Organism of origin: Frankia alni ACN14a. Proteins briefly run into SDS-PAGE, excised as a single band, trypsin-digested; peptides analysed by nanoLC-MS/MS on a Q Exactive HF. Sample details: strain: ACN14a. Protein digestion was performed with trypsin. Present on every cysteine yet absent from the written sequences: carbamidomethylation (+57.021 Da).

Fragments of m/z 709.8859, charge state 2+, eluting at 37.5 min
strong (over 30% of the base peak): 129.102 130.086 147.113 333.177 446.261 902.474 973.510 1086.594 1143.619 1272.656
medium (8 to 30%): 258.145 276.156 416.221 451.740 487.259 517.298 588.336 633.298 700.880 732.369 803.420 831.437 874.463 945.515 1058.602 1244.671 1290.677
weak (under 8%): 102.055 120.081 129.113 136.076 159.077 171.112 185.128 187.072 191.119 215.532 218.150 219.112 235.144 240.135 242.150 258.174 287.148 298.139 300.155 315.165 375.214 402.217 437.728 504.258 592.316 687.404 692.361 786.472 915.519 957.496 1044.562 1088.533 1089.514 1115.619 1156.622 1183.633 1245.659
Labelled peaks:
* 102.055 = E immonium
* 120.081 = F immonium
* 129.102 = y1-H2O
* 129.113 = R immonium
* 130.086 = y1-NH3
* 147.113 = y1
* 159.077 = GE-CO internal
* 171.112 = VA internal
* 185.128 = AI internal
* 187.072 = GE internal
* 191.119 = a2
* 219.112 = b2
* 242.150 = VAA internal
* 258.145 = y2-H2O
* 276.156 = y2
* 300.155 = IGE internal
* 315.165 = y3-H2O
* 333.177 = y3
* 375.214 = b3
* 416.221 = b7^2
* 446.261 = y4
* 451.740 = b8^2
* 487.259 = b9^2
* 504.258 = b4
* 517.298 = y5
* 588.336 = y6
* 592.316 = y11-NH3^2
* 633.298 = b5
* 687.404 = y7
* 700.880 = p-H2O^2
* 732.369 = b6
* 786.472 = y8
* 831.437 = b7
* 902.474 = b8
* 915.519 = y9
* 945.515 = a9
* 973.510 = b9
* 1044.562 = y10
* 1058.602 = a10
* 1086.594 = b10
* 1115.619 = a11
* 1143.619 = b11
* 1183.633 = y11-NH3
* 1244.671 = a12
* 1272.656 = b12
Assignment: AFREEVVAAIGEK
Confidence: confident
Precursor error: +0.5 ppm | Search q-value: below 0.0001 | Protein: Sulfurtransferase (FRAAL0943, Q0RS56) | Residues: 140-152 | Taxon: Frankia alni | Order not fixed by the main ion series: A1-F2